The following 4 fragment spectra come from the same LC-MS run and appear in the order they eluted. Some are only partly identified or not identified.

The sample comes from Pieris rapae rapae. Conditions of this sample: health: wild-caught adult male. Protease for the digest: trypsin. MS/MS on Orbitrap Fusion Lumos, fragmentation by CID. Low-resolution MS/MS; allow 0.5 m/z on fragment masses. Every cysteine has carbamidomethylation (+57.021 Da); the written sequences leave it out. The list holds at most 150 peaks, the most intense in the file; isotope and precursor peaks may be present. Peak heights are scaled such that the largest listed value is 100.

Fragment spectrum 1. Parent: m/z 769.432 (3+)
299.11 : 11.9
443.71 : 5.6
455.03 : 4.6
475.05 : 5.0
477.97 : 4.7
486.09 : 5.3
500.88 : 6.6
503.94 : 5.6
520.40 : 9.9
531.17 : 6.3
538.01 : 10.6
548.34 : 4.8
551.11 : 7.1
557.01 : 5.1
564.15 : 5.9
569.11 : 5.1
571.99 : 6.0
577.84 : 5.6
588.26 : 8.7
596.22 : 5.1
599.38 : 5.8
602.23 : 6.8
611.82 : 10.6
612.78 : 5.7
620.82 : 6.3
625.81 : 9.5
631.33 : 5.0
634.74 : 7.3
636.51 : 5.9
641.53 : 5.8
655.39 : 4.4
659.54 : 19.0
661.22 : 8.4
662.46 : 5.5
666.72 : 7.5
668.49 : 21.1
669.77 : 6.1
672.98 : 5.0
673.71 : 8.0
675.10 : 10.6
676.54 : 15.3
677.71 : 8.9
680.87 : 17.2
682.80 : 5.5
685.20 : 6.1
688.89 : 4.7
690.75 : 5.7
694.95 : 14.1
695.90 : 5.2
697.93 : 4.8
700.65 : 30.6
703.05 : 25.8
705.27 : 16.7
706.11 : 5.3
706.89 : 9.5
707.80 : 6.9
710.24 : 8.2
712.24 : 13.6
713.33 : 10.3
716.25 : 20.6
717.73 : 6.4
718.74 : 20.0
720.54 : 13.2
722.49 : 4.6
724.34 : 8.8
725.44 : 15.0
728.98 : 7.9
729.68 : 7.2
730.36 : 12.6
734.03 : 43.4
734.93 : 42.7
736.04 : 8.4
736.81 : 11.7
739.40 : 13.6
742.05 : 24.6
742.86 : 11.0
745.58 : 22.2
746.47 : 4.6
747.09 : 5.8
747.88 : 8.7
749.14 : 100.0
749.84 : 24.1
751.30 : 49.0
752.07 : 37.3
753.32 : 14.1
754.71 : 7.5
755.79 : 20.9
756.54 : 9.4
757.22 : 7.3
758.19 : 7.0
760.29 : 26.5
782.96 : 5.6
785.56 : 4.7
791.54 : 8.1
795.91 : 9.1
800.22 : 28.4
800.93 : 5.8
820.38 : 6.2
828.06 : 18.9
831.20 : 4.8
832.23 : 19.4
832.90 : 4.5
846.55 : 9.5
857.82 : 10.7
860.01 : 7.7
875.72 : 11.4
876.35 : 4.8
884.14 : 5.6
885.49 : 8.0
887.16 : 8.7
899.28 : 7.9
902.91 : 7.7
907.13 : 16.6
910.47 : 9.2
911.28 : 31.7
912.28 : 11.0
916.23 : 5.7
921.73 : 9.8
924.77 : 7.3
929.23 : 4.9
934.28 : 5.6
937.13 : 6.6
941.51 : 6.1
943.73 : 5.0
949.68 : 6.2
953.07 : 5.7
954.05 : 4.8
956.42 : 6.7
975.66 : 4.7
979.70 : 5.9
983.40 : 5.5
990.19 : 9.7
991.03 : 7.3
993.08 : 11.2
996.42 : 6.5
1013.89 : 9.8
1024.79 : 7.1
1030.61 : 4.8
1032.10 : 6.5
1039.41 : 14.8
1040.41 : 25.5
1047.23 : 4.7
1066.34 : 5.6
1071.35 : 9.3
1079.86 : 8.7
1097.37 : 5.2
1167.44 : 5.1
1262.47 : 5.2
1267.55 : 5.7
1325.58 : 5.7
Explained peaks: none
Putative peptide: unidentified

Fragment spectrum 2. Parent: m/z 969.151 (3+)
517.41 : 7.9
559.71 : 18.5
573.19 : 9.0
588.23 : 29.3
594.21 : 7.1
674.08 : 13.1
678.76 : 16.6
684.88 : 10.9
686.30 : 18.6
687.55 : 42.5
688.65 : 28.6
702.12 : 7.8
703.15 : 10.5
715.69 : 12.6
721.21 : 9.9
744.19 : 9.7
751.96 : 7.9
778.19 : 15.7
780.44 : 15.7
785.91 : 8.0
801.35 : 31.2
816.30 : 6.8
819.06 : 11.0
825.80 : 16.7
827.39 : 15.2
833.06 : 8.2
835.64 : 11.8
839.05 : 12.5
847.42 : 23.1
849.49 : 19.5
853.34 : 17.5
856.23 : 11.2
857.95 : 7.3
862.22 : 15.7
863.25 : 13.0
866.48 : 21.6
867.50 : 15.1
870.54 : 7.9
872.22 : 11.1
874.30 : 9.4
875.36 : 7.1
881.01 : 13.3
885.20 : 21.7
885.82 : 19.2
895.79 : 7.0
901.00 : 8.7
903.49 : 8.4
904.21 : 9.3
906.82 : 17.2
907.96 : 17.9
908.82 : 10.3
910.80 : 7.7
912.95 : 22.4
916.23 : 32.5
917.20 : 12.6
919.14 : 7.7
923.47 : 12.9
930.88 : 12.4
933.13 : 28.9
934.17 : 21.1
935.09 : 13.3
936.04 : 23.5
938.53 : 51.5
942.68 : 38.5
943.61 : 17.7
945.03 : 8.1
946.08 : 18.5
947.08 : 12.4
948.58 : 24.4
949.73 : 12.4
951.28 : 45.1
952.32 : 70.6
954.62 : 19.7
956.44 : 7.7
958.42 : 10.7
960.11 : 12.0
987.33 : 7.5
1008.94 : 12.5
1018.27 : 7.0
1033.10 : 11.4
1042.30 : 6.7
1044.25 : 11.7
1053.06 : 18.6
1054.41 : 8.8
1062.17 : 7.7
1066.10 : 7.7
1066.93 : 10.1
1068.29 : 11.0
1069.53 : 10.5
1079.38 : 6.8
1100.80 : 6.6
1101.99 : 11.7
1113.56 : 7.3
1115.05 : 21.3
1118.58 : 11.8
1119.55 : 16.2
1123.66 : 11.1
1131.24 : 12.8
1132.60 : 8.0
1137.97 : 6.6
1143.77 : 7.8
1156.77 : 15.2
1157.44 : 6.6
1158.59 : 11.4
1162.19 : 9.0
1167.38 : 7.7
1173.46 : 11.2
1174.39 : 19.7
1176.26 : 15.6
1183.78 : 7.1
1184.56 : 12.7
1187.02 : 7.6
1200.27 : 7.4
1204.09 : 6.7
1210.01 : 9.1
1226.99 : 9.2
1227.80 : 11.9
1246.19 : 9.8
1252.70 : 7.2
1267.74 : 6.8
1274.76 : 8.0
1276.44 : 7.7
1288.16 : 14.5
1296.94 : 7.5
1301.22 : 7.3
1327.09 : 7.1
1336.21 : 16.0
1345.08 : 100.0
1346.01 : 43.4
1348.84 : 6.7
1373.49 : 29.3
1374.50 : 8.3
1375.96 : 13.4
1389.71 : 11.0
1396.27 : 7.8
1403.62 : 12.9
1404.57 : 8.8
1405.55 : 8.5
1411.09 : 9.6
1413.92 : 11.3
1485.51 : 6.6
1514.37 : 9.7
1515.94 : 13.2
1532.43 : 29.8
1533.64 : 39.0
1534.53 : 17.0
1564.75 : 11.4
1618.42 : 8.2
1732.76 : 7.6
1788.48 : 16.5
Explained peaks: 744.19 y(7), 801.35 y(8) +G, 1118.58 y(11) +PGY, 1276.44 y(13) +TG, 1373.49 y(14) +P, 687.55 y(14)^2, 751.96 y(15)^2 +E, 816.30 y(16)^2 +E, 1732.76 y(17) +T, 923.47 y(18)^2 +L, 1131.24 y(23)^2, 872.22 b(9), 1173.46 b(12) +TSL, 1403.62 b(14) +TE, 942.68 b(19)^2, 1053.06 b(21)^2 +GY, 1137.97 b(23)^2 +GL, 1288.16 b(26)^2 +QDG, 1345.08 b(27)^2 +L, 1157.44 y(12)-H2O, 1485.51 y(15)-NH3, 1042.30 b(11)-H2O, 1374.50 y(14) isotope, 1404.57 b(14) isotope
Putative peptide: FASEPLGGLTSLTEEPTGPGYGLQDGLKA
Assignment confidence: 90%
Modifications: none | Elemental formula: C129H201N31O45 | Bonds covered: 15 of 28

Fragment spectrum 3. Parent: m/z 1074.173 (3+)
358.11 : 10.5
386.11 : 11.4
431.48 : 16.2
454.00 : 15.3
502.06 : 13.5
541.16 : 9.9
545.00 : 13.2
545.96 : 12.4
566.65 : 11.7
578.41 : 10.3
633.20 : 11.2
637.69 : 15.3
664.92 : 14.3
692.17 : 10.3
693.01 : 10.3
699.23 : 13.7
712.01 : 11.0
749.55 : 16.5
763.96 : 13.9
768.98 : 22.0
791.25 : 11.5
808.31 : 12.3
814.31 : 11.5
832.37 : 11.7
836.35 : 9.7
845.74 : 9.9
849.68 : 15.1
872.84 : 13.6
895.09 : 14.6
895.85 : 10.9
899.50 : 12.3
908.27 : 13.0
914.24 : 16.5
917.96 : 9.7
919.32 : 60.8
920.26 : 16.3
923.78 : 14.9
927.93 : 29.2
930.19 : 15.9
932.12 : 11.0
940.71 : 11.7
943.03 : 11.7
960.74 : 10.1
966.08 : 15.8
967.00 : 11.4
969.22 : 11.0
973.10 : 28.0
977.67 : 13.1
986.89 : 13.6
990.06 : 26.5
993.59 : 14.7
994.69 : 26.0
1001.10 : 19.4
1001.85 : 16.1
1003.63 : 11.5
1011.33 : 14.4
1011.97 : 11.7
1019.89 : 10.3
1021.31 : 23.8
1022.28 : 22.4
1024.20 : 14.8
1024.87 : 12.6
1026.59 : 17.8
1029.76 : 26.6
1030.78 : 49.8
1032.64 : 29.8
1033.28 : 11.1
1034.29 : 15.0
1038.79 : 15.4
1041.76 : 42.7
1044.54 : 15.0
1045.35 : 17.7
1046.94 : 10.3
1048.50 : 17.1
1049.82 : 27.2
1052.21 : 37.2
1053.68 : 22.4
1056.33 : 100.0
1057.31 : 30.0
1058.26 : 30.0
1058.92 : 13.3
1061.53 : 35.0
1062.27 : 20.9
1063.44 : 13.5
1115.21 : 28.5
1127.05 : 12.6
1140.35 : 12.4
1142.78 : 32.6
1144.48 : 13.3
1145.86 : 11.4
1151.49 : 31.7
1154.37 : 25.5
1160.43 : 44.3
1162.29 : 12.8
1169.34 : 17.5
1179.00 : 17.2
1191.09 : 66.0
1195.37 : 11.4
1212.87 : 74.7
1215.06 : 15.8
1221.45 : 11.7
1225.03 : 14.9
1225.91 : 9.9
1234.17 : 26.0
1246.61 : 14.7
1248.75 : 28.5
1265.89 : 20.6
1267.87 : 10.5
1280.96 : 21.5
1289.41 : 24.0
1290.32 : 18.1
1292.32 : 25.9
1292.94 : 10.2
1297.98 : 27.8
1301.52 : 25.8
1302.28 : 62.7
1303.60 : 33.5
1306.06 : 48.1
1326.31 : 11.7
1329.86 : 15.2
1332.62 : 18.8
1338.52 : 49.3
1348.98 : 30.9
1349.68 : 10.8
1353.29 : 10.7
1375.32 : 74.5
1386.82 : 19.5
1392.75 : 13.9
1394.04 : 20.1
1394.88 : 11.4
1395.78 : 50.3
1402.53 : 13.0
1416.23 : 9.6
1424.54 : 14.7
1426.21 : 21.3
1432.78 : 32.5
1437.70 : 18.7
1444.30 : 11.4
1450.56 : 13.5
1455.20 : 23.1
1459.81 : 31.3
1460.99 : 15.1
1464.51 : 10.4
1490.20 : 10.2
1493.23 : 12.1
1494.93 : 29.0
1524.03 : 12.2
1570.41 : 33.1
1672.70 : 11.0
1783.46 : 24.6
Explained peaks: 832.37 y(8), 919.32 y(9) +S, 1160.43 y(11) +QL, 1289.41 y(12) +E, 791.25 y(14)^2 +EY, 1301.52 y(23)^2, 1375.32 y(24)^2 +F, 1432.78 y(25)^2 +D, 1490.20 y(26)^2 +D, 1437.70 b(13), 1030.78 b(18)^2, 1151.49 b(20)^2 +QL, 1459.81 b(26)^2, 1338.52 b(12) or b(24)^2, 920.26 y(9) isotope, 1290.32 y(12) isotope
Putative peptide: AAVDDFPLCVHLVSDEYEQLSSEALEAGR
Assignment confidence: 90%
Modifications: only the fixed ones | Elemental formula: C139H214N36O50S | Bonds covered: 11 of 28

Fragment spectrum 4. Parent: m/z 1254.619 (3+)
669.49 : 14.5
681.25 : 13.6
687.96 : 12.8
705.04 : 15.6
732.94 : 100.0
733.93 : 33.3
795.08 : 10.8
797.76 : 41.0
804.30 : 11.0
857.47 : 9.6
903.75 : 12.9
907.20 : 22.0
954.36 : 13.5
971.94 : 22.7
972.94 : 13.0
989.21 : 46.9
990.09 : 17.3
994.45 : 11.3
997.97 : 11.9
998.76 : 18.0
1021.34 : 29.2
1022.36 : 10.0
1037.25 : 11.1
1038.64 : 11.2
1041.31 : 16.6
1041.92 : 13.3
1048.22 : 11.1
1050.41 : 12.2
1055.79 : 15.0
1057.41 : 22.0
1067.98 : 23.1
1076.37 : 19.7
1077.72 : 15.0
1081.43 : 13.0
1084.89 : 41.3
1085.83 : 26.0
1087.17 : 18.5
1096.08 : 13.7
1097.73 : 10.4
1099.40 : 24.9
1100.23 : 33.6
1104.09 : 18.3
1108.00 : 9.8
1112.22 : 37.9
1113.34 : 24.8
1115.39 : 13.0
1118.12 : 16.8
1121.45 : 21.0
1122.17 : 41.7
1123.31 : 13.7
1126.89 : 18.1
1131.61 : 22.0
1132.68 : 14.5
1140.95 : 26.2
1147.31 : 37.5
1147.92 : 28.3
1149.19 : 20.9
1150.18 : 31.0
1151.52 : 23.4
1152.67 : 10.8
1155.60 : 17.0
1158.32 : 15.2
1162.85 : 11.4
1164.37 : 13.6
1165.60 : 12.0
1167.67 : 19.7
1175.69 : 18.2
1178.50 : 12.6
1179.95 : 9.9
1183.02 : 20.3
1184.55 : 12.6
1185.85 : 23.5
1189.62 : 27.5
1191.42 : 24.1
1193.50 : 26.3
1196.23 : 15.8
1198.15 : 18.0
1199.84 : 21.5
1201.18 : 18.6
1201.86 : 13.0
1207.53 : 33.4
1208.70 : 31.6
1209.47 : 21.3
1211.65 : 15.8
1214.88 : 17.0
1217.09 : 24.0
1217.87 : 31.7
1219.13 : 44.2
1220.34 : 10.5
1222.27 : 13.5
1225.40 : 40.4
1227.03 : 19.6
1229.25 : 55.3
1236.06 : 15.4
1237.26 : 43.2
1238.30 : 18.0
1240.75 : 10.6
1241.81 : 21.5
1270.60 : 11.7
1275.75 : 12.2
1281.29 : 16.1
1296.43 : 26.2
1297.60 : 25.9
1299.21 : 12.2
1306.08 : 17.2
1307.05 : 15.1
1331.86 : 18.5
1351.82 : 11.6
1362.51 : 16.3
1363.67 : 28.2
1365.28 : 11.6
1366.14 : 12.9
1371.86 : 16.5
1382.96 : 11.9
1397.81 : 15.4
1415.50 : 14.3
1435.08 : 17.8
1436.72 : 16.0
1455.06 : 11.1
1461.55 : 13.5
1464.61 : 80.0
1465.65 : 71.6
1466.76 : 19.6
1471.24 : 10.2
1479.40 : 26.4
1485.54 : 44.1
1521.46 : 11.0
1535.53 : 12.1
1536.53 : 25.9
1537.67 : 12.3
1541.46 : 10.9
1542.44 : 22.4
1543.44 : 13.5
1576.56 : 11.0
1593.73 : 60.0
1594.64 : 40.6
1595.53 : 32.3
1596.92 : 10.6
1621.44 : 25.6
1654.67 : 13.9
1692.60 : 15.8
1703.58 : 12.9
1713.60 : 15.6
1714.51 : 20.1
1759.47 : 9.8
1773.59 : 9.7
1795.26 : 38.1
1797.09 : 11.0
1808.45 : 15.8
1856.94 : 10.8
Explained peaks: 681.25 y(5), 1296.43 y(10), 1464.61 y(12) +PA, 732.94 y(12)^2, 1593.73 y(13) +E, 997.97 y(17)^2, 1112.22 y(19)^2 +LD, 1147.31 y(20)^2 +A, 1306.08 y(23)^2 +ETS, 804.30 b(8), 1151.52 b(11) +SFI, 1084.89 b(21)^2, 1198.15 b(23)^2 +EP, 1021.34 y(8) or b(10)-NH3, 1152.67 b(11) isotope, 1297.60 y(10) isotope, 1465.65 y(12) isotope, 1594.64 y(13) isotope
Putative peptide: AFAETNGLSFIETSALDSTNVEPAFQNILTEIYR
Assignment confidence: 99%
Modifications: none | Elemental formula: C168H257N41O57 | Bonds covered: 10 of 33